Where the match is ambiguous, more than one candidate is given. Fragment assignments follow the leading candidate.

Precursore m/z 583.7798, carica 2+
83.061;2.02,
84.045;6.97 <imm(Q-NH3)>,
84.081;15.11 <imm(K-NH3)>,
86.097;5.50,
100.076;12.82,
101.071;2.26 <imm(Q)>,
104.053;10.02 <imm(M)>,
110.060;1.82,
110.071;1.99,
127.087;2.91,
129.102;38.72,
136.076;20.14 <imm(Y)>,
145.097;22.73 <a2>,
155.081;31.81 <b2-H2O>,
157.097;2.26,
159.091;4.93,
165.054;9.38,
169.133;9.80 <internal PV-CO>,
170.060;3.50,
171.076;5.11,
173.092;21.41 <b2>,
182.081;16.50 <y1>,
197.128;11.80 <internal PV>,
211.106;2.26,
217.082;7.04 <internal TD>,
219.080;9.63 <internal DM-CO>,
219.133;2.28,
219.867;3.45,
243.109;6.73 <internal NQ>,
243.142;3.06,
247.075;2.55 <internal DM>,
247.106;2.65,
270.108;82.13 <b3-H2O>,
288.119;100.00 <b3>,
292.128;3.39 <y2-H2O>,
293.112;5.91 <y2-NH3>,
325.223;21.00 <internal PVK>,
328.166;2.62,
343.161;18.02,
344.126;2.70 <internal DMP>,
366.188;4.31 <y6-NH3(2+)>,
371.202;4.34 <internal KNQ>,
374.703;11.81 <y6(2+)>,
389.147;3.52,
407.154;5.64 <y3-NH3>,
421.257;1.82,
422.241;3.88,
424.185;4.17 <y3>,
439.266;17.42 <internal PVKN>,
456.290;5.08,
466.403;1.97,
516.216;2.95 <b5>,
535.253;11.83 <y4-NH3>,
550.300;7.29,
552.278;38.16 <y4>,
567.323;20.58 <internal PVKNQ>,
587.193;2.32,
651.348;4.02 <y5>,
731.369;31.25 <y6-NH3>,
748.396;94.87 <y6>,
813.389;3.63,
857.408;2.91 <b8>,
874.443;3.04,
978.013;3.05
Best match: ATDMPVKNQY (very high)
Modifications: none | Chemical formula: C50H79N13O17S | Theoretical neutral mass: 1165.5438 Da | Intensity explained: 80% | Backbone bonds with an ion: 8 of 9 | Taxon: Homo sapiens | Residues whose order the peaks leave open: A1-T2

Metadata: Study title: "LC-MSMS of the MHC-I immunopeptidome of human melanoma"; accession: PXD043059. The origin of the sample is Homo sapiens. Sample details: extract: MHC class I immunoprecipitated peptides. Which protease was used? None; the peptides were measured undigested. Acquired on orbitrap.